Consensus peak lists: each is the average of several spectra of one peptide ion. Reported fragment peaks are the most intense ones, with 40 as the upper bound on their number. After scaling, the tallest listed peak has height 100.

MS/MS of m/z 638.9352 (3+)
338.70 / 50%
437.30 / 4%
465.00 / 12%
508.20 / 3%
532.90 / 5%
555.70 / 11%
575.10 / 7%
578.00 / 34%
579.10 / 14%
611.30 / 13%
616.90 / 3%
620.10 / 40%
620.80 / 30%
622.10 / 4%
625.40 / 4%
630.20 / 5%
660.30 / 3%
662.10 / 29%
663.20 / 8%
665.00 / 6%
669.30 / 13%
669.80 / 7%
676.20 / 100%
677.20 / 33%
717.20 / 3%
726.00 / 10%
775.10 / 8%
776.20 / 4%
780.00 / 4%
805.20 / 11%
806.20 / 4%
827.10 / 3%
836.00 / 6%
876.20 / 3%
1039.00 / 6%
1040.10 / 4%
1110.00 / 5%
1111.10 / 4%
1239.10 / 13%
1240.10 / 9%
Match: DEGYISDSGDAEPAETMK
Confidence: 99%
Theoretical neutral mass: 1913.7837 Da
Organism: Escherichia coli
Residues the ladder does not order: D1-E2, G3-Y4, S8-D10, P13-A14, E15-K18
Annotation:
338.70 / 50% [y6^2+]
437.30 / 4% [unknown]
465.00 / 12% [b4]
508.20 / 3% [y4]
532.90 / 5% [unknown]
555.70 / 11% [b11^2+]
575.10 / 7% [unknown]
578.00 / 34% [b5]
579.10 / 14% [unknown]
611.30 / 13% [b12-H2O^2+]
616.90 / 3% [unknown]
620.10 / 40% [b12^2+]
620.80 / 30% [unknown]
622.10 / 4% [unknown]
625.40 / 4% [unknown]
630.20 / 5% [unknown]
660.30 / 3% [unknown]
662.10 / 29% [unknown]
663.20 / 8% [unknown]
665.00 / 6% [b6]
669.30 / 13% [y13^2+]
669.80 / 7% [unknown]
676.20 / 100% [y6]
677.20 / 33% [y6 isotope]
717.20 / 3% [unknown]
726.00 / 10% [y14^2+]
775.10 / 8% [unknown]
776.20 / 4% [unknown]
780.00 / 4% [b7]
805.20 / 11% [y7]
806.20 / 4% [y7 isotope]
827.10 / 3% [unknown]
836.00 / 6% [y16^2+]
876.20 / 3% [y8]
1039.00 / 6% [b10]
1040.10 / 4% [b10 isotope]
1110.00 / 5% [unknown]
1111.10 / 4% [unknown]
1239.10 / 13% [b12]
1240.10 / 9% [b12 isotope]

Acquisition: Sample organism: Escherichia coli. For these spectra the fragmentation method was CID. The fragment scans are low resolution (about ±0.5 m/z).